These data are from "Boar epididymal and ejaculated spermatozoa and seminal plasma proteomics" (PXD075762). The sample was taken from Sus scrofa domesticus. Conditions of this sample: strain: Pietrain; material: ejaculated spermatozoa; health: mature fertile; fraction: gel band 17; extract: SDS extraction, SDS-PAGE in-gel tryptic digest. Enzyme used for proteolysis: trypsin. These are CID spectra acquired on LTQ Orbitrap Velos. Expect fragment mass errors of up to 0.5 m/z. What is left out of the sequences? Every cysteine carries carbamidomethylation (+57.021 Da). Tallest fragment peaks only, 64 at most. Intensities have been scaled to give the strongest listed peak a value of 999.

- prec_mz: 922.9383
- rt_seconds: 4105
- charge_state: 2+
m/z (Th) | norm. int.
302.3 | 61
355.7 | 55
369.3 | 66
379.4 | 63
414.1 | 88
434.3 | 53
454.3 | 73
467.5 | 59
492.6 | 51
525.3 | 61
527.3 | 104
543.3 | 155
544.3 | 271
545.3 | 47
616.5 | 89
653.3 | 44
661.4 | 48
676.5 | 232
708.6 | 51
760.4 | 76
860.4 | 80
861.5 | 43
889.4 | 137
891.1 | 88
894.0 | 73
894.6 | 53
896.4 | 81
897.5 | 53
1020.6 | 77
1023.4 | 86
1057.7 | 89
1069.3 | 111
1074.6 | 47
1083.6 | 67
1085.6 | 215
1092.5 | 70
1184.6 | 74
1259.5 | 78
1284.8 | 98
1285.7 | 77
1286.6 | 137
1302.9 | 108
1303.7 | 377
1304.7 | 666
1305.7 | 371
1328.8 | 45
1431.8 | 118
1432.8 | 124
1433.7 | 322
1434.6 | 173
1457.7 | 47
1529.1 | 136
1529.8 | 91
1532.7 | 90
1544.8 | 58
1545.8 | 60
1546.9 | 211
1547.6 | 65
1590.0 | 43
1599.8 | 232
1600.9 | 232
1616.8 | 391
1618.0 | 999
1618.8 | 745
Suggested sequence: SLNVEPDGTGLTCSLAPN (confidence 25%)
Neutral mass: 1843.862 Da
Peaks accounted for: 414.1 [y4 or b4], 525.3 [b5-18], 543.3 [b5], 661.4 [y6], 1083.6 [b11], 1184.6 [b12], 1284.8 [y13-18], 1302.9 [y13], 1431.8 [y14 or b14], 1544.8 [b15], 1545.8 [b15 M+1]